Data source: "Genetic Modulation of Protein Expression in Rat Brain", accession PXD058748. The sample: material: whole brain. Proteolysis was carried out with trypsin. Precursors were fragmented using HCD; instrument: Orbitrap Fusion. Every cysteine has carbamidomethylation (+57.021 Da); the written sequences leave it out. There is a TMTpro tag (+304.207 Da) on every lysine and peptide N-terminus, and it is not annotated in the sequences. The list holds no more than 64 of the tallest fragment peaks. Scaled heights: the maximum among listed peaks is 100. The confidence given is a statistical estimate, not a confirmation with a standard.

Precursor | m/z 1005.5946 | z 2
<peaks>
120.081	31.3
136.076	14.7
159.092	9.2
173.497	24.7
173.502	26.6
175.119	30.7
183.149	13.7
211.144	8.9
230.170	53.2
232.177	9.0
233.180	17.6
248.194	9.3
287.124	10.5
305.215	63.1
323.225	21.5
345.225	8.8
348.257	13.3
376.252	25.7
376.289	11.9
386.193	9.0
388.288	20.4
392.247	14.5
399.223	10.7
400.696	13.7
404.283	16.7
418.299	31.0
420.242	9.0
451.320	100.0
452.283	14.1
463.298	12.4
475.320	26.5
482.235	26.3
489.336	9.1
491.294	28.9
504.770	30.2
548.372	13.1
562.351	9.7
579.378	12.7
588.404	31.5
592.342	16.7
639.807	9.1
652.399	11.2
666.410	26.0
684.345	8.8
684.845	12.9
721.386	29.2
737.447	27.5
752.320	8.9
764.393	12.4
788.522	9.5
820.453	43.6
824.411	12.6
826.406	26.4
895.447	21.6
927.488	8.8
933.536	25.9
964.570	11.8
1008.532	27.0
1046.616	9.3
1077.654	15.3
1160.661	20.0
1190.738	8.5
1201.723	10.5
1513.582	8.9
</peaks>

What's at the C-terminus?
It is lysine (K).

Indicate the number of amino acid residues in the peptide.
The peptide is 12 residues long.

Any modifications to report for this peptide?
No modification to report.

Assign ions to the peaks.
451.320 = y1, 579.378 = y2, 666.410 = y3, 737.447 = y4, 964.570 = y6, 1077.654 = y7, 1190.738 = y8, 491.294 = b1, 592.342 = b2, 721.386 = b3, 820.453 = b4, 933.536 = b5, 1046.616 = b6, 1160.661 = b7, 562.351 = y2-17, 463.298 = a1, 159.092 = imm. W, 305.215 = whole tag

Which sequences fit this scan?
* WTEVLLNIASQK (near certain)

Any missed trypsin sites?
The peptide contains none.